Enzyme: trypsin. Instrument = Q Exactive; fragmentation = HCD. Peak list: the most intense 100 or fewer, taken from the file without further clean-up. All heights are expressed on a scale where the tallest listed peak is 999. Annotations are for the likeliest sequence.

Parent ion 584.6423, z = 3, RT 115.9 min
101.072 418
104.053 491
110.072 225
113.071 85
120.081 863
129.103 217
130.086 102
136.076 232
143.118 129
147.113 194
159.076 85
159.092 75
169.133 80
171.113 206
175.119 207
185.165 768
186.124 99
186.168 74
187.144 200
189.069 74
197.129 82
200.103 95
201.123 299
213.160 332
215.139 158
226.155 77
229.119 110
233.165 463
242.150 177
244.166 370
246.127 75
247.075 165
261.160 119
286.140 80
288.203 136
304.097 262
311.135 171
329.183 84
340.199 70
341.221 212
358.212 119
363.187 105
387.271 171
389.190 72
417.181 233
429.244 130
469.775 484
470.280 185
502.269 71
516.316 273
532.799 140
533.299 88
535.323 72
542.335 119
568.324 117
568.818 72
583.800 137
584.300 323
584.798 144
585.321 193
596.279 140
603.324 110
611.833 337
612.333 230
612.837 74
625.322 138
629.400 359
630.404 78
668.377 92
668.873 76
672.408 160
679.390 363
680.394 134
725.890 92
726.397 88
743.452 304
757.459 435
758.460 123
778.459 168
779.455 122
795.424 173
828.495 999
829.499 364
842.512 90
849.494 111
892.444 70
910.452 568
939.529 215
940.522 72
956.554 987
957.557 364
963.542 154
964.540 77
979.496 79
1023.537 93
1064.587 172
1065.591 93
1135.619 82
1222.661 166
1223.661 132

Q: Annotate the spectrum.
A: 147.113 is y1, 244.166 is y2, 358.212 is y3, 429.244 is y4, 542.335 is y5, 679.390 is y6, 340.199 is y6++, 778.459 is y7, 849.494 is y8, 963.542 is y9, 1064.587 is y10, 532.799 is y10++, 1135.619 is y11, 568.324 is y11++, 1222.661 is y12, 611.833 is y12++, 668.377 is y13++, 725.890 is y14++, 171.113 is b2, 417.181 is b4, 129.103 is y1-H2O, 130.086 is y1-NH3, 226.155 is y2-H2O, 603.324 is y12-NH3++, 143.118 is a2, 389.190 is a4, 304.097 is internal-GMD, 104.053 is imm. M, 110.072 is imm. H, 533.299 is y10++ isotope, 612.333 is y12++ isotope, 612.837 is y12++ 2nd isotope, 668.873 is y13++ isotope, 680.394 is y6 isotope, 726.397 is y14++ isotope, 779.455 is y7 isotope, 964.540 is y9 isotope, 1065.591 is y10 isotope, 1223.661 is y12 isotope

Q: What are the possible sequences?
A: LGMDISATNAVHIANPK - firm
Apparently also in the isolation window: VLQAQLEVLR (2+), giving 175.119 is y1, 213.160 is b2, 288.203 is y2, 341.221 is b3, 387.271 is y3, 516.316 is y4, 629.400 is y5, 757.459 is y6, 828.495 is y7, 956.554 is y8